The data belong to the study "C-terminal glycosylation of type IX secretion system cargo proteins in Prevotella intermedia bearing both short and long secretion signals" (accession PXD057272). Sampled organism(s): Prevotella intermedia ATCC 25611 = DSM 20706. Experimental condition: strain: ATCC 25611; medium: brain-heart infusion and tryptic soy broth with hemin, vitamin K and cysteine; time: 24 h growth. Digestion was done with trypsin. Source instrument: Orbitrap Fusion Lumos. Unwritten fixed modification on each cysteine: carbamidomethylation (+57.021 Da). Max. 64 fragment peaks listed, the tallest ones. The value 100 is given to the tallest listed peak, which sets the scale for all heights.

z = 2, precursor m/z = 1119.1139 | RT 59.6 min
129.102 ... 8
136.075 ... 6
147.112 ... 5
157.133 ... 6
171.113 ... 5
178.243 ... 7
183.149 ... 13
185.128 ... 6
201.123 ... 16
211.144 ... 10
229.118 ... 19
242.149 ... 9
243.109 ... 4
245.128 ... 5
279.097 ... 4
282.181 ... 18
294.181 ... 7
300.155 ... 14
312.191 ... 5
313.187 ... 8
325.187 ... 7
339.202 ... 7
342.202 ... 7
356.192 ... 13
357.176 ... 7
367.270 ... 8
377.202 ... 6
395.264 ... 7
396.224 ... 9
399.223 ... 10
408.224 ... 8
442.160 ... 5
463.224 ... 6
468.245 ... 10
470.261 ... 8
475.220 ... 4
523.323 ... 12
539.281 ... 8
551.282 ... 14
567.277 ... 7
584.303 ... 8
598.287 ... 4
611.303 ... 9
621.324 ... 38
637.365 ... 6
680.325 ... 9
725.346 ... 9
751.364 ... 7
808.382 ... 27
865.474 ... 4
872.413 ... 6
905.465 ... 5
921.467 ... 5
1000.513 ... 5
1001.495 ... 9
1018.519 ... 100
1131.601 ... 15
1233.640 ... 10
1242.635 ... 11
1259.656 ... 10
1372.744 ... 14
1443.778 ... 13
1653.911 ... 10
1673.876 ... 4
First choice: DILGANPIAIQIPIGAEE(me)NFK
Confidence in the match: 0.90
Modifications: methylation on E18
Mass error: +1.3 ppm
Backbone bonds with an ion: 18 of 20
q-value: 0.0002
Protein: Elongation factor G (fusA, A0A0S3UJJ2)
Residues: 156-176
Measured neutral mass: 2236.213 Da
Order not fixed by the main ion series: D1-I2, P7-I8
Explained peaks: 129.10 y1-H2O | 147.11 y1 | 157.13 internal IA-CO | 171.11 internal LG | 183.15 internal PI-CO | 185.13 internal IA | 201.12 a2 | 211.14 internal PI | 229.12 b2 | 242.15 internal IQ | 243.11 internal GAN | 282.18 internal PIA | 294.18 y2 | 313.19 internal AIQ | 325.19 internal NPI | 339.20 internal QIP | 342.20 b3 | 356.19 internal LGAN | 395.26 internal PIAI | 396.22 internal ANPI | 399.22 b4 | 408.22 y3 | 468.25 internal PIGAE | 470.26 b5 | 523.32 internal PIAIQ | 551.28 y4 | 567.28 b6-NH3 | 584.30 b6 | 611.30 internal PIGAEE(me) | 621.32 y11-H2O++ | 680.33 y5 | 751.36 y6 | 808.38 y7 | 865.47 b9 | 921.47 y8 | 1000.51 y9-H2O | 1001.50 y9-NH3 | 1018.52 y9 | 1131.60 y10 | 1242.64 y11-NH3 | 1259.66 y11 | 1372.74 y12 | 1443.78 y13 | 1653.91 y15